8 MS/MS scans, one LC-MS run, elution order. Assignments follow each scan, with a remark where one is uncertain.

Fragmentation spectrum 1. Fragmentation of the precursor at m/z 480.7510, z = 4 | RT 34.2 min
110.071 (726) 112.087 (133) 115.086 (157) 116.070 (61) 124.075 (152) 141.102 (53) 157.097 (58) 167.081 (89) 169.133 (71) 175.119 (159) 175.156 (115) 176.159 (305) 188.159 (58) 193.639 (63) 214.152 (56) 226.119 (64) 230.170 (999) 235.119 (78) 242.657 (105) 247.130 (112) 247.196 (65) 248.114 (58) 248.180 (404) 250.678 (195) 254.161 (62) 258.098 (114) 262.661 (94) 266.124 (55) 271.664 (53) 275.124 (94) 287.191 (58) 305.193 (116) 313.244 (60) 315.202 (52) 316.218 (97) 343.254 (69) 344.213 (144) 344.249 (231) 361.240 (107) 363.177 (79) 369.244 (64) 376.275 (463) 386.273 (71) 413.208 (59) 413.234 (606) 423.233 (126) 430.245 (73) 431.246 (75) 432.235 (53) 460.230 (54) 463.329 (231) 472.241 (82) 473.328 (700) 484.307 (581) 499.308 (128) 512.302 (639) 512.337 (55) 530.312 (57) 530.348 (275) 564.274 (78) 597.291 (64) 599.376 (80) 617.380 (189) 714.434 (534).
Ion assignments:
376.275	y1 +K(tmt)
473.328	y2 +P
530.348	y3 +G
617.380	y4 +S
714.434	y5 +P
287.191	b1 +(tmt)-G
344.213	b2 +G
512.337	y3-H2O
599.376	y4-H2O
413.234	b3-H3PO4
512.302	b4-H3PO4
316.218	a2
226.119	internal PQ
235.119	internal HP
247.130	internal HH-CO
266.124	internal QH
275.124	internal HH
363.177	internal PQH
460.230	internal PPQH
597.291	internal PPQHH
110.071	imm H
230.170	intact tag
Call: (tmt)-GGS(ph)VPPQHHPSGPK(tmt) (prob. 99%)
Modified residues: a TMT 6/10/11-plex tag on the N-terminus, phosphorylation on S3 and a TMT 6/10/11-plex tag on K14
Matched intensity: 55%
Protein: Sorting nexin-18 (SNX18, Q96RF0)
Species: Homo sapiens
Residues whose order the peaks leave open: S3-H9

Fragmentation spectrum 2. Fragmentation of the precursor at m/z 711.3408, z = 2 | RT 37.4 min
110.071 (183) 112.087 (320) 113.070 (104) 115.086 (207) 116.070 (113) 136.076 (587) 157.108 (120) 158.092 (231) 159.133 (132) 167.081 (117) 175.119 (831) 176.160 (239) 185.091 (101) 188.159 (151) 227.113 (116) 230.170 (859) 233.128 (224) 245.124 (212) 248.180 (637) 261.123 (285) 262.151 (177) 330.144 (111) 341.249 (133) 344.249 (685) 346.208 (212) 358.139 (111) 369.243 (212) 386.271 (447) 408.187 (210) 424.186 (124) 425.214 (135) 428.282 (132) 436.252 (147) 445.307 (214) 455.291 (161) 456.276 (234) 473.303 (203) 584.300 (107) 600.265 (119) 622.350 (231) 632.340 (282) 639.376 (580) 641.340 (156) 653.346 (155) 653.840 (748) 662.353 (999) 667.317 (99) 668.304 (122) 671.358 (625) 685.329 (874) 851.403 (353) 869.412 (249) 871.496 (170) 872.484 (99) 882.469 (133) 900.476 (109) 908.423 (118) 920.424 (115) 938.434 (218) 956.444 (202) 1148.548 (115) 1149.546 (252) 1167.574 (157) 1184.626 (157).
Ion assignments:
175.119	y1 +R
262.151	y2 +S
425.214	y3 +Y
685.329	y5 +PY
386.271	b1 +(tmt)-R
473.303	b2 +S
157.108	y1-H2O
158.092	y1-NH3
245.124	y2-NH3
408.187	y3-NH3
667.317	y5-H2O
668.304	y5-NH3
851.403	y7-H3PO4
938.434	y8-H3PO4
455.291	b2-H2O
456.276	b2-NH3
639.376	b4-H3PO4
445.307	a2
662.353	p-H3PO4^2
167.081	internal SP-H2O
185.091	internal SP
233.128	internal PY-CO
261.123	internal PY
424.186	internal PYY
112.087	imm R-NH3
136.076	imm Y
230.170	intact tag
Call: (tmt)-RSPS(ph)PYYSR (prob. 95%)
Modified residues: a TMT 6/10/11-plex tag on the N-terminus and phosphorylation on S4
Matched intensity: 53%
Residues whose order the peaks leave open: P3-S4, P5-Y6

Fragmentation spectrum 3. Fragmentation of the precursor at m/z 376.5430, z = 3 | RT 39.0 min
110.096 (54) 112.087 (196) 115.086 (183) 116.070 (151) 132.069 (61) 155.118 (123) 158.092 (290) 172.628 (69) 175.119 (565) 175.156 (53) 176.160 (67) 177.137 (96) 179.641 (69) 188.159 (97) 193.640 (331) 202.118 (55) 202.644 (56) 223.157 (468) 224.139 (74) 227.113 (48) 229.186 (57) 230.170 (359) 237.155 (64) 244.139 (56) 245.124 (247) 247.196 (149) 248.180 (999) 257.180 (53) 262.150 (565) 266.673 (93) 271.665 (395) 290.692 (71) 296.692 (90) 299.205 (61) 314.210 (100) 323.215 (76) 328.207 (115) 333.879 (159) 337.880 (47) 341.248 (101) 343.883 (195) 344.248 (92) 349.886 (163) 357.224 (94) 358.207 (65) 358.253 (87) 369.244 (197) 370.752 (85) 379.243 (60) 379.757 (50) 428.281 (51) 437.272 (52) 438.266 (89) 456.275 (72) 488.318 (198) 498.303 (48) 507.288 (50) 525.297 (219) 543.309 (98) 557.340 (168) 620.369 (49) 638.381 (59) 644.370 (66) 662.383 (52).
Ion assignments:
175.119	y1 +R
262.150	y2 +S
488.318	y4 +LL
193.640	b1^2 +(tmt)-R
237.155	b2^2 +S
158.092	y1-NH3
244.139	y2-H2O
245.124	y2-NH3
357.224	y3-H2O
358.207	y3-NH3
557.340	y5-H3PO4
644.370	y6-H3PO4
456.275	b2-NH3
271.665	b3-H3PO4^2
328.207	b4-H3PO4^2
343.883	p-H3PO4^3
112.087	imm R-NH3
230.170	intact tag
Call: (tmt)-RSS(ph)LLSR (prob. 98%)
Modified residues: a TMT 6/10/11-plex tag on the N-terminus and phosphorylation on S3
Matched intensity: 43%
Protein: Bcl-2-like protein 11 (BCL2L11, O43521)
Species: Homo sapiens
Residues whose order the peaks leave open: none

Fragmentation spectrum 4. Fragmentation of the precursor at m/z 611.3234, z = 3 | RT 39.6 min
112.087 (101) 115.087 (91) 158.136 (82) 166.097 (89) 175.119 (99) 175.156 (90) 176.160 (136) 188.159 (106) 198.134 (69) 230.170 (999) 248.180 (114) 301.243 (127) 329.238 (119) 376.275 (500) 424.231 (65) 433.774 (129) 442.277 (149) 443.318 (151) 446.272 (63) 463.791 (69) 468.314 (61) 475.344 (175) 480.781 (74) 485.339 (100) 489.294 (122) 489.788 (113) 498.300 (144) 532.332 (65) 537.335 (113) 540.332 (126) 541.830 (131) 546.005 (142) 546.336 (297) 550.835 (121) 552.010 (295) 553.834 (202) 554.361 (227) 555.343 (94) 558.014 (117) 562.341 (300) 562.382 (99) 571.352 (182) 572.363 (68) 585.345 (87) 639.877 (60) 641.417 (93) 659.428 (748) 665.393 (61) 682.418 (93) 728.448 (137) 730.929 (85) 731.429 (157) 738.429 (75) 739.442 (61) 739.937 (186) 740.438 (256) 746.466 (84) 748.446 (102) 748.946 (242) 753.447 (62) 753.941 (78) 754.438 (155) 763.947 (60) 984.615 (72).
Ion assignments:
376.275	y1 +K(tmt)
475.344	y2 +V
329.238	b1 +(tmt)-V
485.339	b2 +R
463.791	b6^2
641.417	y4-H3PO4
468.314	b2-NH3
554.361	b3-H2O
555.343	b3-NH3
753.447	b5-NH3
498.300	b7-H3PO4^2
301.243	a1
112.087	imm R-NH3
230.170	intact tag
Call: (tmt)-VRSPTRS(ph)PS(ph)VK(tmt) (prob. 75%); or (tmt)-VRS(ph)PTRS(ph)PSVK(tmt) (prob. 10%); or (tmt)-VRSPT(ph)RS(ph)PSVK(tmt) (prob. 5%)
Protein: Histone-lysine N-methyltransferase 2A (KMT2A, Q03164)
Species: Homo sapiens

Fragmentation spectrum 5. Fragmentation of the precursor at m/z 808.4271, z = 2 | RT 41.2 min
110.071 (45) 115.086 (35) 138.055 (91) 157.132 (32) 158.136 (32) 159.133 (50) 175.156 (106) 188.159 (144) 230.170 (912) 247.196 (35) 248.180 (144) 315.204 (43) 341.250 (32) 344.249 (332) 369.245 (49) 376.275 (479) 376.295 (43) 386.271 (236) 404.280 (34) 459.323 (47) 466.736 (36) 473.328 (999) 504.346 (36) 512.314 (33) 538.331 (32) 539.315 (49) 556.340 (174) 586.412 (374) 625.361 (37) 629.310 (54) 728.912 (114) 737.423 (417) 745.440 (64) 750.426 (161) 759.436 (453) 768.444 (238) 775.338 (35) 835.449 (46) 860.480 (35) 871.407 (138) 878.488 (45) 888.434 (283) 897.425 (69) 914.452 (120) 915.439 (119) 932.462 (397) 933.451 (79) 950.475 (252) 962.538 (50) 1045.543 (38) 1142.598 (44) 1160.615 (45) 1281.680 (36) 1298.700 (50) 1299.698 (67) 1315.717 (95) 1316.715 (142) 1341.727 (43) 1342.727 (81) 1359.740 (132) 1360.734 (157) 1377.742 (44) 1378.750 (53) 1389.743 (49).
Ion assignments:
376.275	y1 +K(tmt)
473.328	y2 +P
586.412	y3 +I
962.538	y7
386.271	b1 +(tmt)-R
556.340	b3-H3PO4
932.462	b7-H3PO4
466.736	b7-H3PO4^2
1045.543	b8-H3PO4
1142.598	b9-H3PO4
459.323	a2
759.436	p-H3PO4^2
230.170	intact tag
Call: (tmt)-RTS(ph)SSSDIPK(tmt) (prob. 75%); or (tmt)-RT(ph)SSSSDIPK(tmt) (prob. 15%); or (tmt)-RTSSSS(ph)DIPK(tmt) (prob. 5%)
Protein: Zinc finger protein 40 (HIVEP1, P15822)
Species: Homo sapiens

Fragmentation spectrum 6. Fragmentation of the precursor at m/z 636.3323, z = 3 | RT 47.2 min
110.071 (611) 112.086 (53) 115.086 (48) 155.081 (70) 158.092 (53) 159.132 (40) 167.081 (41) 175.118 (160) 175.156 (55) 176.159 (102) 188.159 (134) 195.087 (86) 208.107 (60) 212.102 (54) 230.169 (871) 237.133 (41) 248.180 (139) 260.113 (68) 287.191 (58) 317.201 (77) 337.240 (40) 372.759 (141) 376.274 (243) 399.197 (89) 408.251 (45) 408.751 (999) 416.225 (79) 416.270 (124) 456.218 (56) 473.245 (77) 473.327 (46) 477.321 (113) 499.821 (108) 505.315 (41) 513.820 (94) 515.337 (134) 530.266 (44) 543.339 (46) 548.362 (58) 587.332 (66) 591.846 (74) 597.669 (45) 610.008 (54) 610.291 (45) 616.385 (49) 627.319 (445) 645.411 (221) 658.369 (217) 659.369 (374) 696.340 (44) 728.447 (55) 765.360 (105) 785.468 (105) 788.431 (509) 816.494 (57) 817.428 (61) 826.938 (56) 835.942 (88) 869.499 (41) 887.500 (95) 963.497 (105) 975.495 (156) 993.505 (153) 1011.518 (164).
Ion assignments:
175.118	y1 +R
416.225	y4 +PGS
473.245	y5 +G
530.266	y6 +G
627.319	y7 +P
287.191	b1 +(tmt)-G
816.494	b4 +GK(tmt)D
408.751	b4^2
513.820	b6^2 +PL
158.092	y1-NH3
399.197	y4-NH3
456.218	y5-NH3
610.291	y7-NH3
696.340	y8-H3PO4
993.505	y11-H3PO4
591.846	b8-H3PO4^2
212.102	internal PGG
112.086	imm R-NH3
230.169	intact tag
Call: (tmt)-GGK(tmt)DPLSS(ph)PGGPGSR (prob. 90%); or (tmt)-GGK(tmt)DPLS(ph)SPGGPGSR (prob. 10%)
Modified residues: a TMT 6/10/11-plex tag on the N-terminus, a TMT 6/10/11-plex tag on K3 and phosphorylation on S8
Matched intensity: 40%
Protein: Echinoderm microtubule-associated protein-like 3 (EML3, Q32P44)
Species: Homo sapiens
Residues whose order the peaks leave open: G2-D4, P5-L6, S7-S8, P12-S14

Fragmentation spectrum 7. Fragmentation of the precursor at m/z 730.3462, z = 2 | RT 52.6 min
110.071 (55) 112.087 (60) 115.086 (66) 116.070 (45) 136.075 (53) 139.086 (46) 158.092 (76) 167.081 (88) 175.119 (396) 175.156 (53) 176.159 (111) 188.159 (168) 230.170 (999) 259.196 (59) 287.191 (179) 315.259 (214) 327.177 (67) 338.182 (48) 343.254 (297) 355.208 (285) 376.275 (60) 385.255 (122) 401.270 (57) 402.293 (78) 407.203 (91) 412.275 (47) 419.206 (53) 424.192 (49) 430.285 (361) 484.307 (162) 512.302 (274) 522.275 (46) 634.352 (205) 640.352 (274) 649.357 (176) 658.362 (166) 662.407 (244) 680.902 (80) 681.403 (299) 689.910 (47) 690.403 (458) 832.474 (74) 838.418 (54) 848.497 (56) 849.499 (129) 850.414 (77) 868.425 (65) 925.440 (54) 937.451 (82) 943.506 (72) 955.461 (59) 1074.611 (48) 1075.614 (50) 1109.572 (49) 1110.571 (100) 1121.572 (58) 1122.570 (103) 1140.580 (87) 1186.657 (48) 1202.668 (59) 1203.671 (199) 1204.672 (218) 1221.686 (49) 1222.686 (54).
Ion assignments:
175.119	y1 +R
419.206	y3 +PM(ox)
343.254	b1 +(tmt)-L
430.285	b2 +S
690.403	b4 +PY
158.092	y1-NH3
355.208	y3-CH4SO
412.275	b2-H2O
943.506	b7-H3PO4
315.259	a1
402.293	a2
662.407	a4
112.087	imm R-NH3
136.075	imm Y
230.170	intact tag
Call: (tmt)-LSPYPSS(ph)PM(ox)R (prob. 80%); or (tmt)-LSPYPS(ph)SPM(ox)R (prob. 20%)
Protein: WD repeat-containing protein 47 (WDR47, O94967)
Species: Homo sapiens

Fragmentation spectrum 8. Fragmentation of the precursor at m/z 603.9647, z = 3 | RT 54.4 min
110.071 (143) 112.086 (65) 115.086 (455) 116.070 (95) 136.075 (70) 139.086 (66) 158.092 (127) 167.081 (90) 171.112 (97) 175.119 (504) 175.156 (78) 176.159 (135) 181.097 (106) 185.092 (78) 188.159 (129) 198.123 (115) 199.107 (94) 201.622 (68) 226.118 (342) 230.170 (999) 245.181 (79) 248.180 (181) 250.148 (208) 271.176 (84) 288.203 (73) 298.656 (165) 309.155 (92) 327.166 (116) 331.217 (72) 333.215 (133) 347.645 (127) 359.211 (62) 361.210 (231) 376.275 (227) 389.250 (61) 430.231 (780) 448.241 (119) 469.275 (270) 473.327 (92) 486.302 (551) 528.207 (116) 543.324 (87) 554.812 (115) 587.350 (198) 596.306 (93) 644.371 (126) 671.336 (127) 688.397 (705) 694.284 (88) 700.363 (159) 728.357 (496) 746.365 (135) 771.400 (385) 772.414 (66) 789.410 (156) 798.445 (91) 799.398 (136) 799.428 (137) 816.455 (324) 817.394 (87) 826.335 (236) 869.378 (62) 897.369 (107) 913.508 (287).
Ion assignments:
175.119	y1 +R
288.203	y2 +L
389.250	y3 +T
486.302	y4 +P
587.350	y5 +T
688.397	y6 +T
816.455	y7 +Q
913.508	y8 +P
361.210	b1 +(tmt)-M
528.207	b2 +S(ph)
826.335	b6
897.369	b7 +A
158.092	y1-NH3
271.176	y2-NH3
469.275	y4-NH3
798.445	y7-H2O
799.428	y7-NH3
430.231	b2-H3PO4
694.284	b4-H2O
671.336	b5-H3PO4
728.357	b6-H3PO4
799.398	b7-H3PO4
333.215	a1
869.378	a7
167.081	internal PS-H2O
171.112	internal TP-CO
181.097	internal TP-H2O
185.092	internal PS
198.123	internal PQ-CO
199.107	internal TP
226.118	internal PQ
309.155	internal PQT-H2O
327.166	internal PQT
112.086	imm R-NH3
230.170	intact tag
Call: (tmt)-MS(ph)PSGGAPQTTPTLR (prob. 95%)
Modified residues: a TMT 6/10/11-plex tag on the N-terminus and phosphorylation on S2
Matched intensity: 67%
Protein: Uncharacterized protein KIAA1671 (KIAA1671, Q9BY89)
Species: Homo sapiens
Residues whose order the peaks leave open: P3-G6

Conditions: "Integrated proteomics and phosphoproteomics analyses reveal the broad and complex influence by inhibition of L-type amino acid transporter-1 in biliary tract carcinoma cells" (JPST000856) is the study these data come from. Sample organism: Homo sapiens. Conditions of this sample: strain: KKU-100; material: biliary tract cancer cells; extract: IMAC phosphopeptide enrichment. The peptides come from proteins digested with trypsin. The data come from Q Exactive.